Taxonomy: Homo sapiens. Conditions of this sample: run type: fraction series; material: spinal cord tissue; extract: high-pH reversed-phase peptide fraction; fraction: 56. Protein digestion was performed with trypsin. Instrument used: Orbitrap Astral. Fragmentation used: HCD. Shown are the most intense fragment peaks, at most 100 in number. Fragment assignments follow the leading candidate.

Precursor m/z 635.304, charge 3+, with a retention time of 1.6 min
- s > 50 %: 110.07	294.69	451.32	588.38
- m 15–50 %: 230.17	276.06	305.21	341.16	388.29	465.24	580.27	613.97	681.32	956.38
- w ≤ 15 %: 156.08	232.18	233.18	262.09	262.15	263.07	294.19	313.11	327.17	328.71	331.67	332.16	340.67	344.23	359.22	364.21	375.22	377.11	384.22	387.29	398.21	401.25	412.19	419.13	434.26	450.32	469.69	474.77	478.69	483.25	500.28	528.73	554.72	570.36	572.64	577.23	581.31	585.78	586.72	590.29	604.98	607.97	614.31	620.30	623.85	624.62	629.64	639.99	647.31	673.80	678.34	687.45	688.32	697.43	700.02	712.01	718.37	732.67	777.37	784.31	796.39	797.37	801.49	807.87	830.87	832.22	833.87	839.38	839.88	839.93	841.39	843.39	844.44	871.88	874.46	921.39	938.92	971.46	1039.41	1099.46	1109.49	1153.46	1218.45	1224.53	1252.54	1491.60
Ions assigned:
* 451.32 = y1 +K(tmtpro)
* 588.38 = y2 +H
* 294.69 = y2(2+)
* 687.45 = y3 +V
* 344.23 = y3(2+)
* 801.49 = y4 +N
* 401.25 = y4(2+)
* 474.77 = y5(2+) +M(ox)
* 465.24 = b1 +(tmtpro)-C(cam)
* 580.27 = b2 +D
* 681.32 = b3 +T
* 956.38 = b5 +C(cam)D
* 570.36 = y2-H2O
* 1039.41 = b6-CH4SO
* 1153.46 = b7-CH4SO
* 613.97 = precursor-CH4SO(3+)
* 262.09 = internal TC(cam)
* 263.07 = internal DM(ox)
* 276.06 = internal C(cam)D
* 377.11 = internal DTC(cam)
* 110.07 = imm H
* 305.21 = whole tag
Shortlist:
- (tmtpro)-C(cam)DTC(cam)DM(ox)NVHK(tmtpro) 99%
PTMs: a TMTpro tag on the N-terminus, carbamidomethylation on C1, carbamidomethylation on C4, oxidation on M6 and a TMTpro tag on K10
Molecular formula: C64[13C]14H128N18[15N]4O26S3
Explained intensity: 56%
Cleavages seen: 8 of 9
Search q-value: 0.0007